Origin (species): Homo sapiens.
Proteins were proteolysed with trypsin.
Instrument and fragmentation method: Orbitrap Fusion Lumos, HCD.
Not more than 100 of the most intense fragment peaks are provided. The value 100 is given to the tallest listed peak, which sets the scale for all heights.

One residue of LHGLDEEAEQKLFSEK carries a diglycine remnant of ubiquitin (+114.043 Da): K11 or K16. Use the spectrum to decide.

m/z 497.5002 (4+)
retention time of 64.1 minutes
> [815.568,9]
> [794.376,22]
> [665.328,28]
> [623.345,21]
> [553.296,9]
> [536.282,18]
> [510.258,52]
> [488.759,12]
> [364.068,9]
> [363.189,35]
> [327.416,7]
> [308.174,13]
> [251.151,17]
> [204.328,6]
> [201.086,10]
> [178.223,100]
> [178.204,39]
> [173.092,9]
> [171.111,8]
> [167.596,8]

Modification at K11 explains y3 at 363.189, y4 at 510.258 and y5 at 623.345; modification at K16 does not. Position of the modification: K11. Written out: LHGLDEEAEQK[GG]LFSEK.

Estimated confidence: high, 99%
Peak annotations: 173.09: y3-H2O++ | 201.09: internal EA | 251.15: b2 | 308.17: b3 | 363.19: y3 | 488.76: y7-NH3++ | 510.26: y4 | 536.28: b5 | 623.35: y5 | 665.33: b6 | 794.38: b7